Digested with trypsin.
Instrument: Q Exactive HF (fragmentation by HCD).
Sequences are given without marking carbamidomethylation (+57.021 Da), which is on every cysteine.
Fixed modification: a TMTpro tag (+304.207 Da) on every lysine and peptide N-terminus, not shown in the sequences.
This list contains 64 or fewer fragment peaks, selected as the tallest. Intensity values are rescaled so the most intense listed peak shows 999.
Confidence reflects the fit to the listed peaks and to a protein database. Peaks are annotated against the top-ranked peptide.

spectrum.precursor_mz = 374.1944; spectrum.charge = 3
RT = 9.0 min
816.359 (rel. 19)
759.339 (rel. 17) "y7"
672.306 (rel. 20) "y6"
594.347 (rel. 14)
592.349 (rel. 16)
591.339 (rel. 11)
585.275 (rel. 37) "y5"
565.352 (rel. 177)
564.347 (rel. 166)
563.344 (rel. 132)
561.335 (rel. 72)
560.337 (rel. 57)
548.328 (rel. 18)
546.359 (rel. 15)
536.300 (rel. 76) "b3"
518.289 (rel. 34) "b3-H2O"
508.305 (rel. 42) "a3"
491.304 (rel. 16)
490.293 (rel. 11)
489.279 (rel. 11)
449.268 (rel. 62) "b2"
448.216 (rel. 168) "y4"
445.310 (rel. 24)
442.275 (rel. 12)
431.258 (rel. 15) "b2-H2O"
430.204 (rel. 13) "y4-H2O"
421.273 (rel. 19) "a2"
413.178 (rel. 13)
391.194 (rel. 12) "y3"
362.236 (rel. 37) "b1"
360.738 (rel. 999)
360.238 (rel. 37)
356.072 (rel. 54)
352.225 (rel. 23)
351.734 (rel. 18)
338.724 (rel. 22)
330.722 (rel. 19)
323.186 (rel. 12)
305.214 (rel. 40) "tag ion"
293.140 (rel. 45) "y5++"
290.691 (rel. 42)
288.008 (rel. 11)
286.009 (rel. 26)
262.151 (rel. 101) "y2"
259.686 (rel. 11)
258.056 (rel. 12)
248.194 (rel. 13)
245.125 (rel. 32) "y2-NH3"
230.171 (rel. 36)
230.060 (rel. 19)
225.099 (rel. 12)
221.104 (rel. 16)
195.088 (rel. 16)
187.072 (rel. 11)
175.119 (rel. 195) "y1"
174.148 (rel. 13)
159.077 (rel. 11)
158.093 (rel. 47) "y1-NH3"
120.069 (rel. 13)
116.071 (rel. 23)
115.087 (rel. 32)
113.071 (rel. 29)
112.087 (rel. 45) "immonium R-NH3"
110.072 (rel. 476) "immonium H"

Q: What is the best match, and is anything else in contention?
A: GSSHGESR
Est. probability: 99%